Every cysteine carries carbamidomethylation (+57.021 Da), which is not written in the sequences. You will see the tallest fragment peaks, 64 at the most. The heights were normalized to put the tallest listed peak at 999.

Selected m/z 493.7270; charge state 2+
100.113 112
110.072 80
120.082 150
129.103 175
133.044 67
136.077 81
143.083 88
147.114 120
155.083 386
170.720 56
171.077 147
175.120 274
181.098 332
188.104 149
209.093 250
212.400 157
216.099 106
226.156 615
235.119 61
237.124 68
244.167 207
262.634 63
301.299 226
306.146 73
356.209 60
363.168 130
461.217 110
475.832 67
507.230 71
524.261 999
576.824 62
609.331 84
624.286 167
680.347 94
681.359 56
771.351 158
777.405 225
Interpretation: NTFYGCPK (0.99)
Molecular formula: C44H63N11O13S; Theoretical neutral mass: 985.4328 Da; Explained intensity: 35%; Cleavages seen: 5 of 7; From protein: 72 kDa type IV collagenase (MMP2, P08253); Precursor neutral mass: 985.439 Da; Order not fixed by the main ion series: N1-T2, G5-C6
Fragment ions:
| m/z | ion |
|---|---|
| 120.082 | immonium F |
| 129.103 | y1-H2O |
| 133.044 | immonium C(cam) |
| 136.077 | immonium Y |
| 147.114 | y1 |
| 188.104 | a2 |
| 216.099 | b2 |
| 226.156 | y2-H2O |
| 244.167 | y2 |
| 363.168 | b3 |
| 461.217 | y4 |
| 624.286 | y5 |
| 771.351 | y6 |

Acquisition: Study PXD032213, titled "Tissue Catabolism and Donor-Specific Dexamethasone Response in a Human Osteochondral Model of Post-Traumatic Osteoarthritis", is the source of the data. Sample: Homo sapiens. The sample: material: explant culture medium; clinical group: normal (Collins grade 0-1); treatment: no treatment; time: pooled medium days 3-21; medium: low-glucose phenol red-free DMEM. Enzymatic digestion was performed using trypsin. Instrument and fragmentation method: Q Exactive HF-X, HCD.